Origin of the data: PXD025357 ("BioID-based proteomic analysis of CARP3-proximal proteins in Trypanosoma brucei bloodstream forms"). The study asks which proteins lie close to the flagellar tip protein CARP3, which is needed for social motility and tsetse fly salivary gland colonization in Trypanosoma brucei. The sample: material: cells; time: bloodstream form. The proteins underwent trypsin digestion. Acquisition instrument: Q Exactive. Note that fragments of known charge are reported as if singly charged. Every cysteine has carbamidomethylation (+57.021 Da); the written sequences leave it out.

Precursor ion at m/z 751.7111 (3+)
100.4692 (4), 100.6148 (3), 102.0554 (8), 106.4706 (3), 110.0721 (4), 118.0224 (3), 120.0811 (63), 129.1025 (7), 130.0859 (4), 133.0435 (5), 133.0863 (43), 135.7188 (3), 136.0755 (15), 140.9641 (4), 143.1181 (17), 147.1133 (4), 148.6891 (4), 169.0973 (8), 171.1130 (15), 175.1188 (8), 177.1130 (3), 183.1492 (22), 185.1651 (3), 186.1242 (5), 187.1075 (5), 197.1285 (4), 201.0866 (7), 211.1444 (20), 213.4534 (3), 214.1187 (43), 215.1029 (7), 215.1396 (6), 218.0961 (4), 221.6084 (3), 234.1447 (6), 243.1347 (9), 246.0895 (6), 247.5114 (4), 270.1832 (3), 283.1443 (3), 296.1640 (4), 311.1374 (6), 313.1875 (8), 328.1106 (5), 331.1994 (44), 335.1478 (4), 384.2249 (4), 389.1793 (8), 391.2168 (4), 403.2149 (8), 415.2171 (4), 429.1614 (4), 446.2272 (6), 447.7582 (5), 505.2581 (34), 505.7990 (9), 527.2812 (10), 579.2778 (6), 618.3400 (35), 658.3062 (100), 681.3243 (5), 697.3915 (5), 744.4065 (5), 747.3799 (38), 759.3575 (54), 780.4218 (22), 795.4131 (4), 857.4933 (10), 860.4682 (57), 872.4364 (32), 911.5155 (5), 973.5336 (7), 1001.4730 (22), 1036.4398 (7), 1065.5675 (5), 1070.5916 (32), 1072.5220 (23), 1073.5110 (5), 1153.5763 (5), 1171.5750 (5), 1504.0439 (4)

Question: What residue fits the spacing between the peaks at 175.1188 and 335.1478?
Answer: Difference 160.0290, in line with cysteine (C) with carbamidomethylation (residue mass 160.0306).

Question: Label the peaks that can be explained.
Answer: 120.08 (immonium F), 860.47 (y_7), 747.38 (y_6), 618.34 (y_5), 505.26 (y_4), 1070.59 (y_9), 527.28 (y_9-NH3++), 175.12 (y_1), 102.06 (immonium E), 973.53 (y_8), 1036.44 (b_10), 215.10 (b_2), 133.04 (immonium C(cam)), 187.11 (a_2), 335.15 (y_2)

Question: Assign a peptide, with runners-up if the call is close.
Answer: VDASSDKEGFFPLLELGLCR (0.99)

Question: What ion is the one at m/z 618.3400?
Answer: mz=618.3400; ion=y_5; description=the last 5 residues (LGLCR), charge 1+

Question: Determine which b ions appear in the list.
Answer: b2 and b10.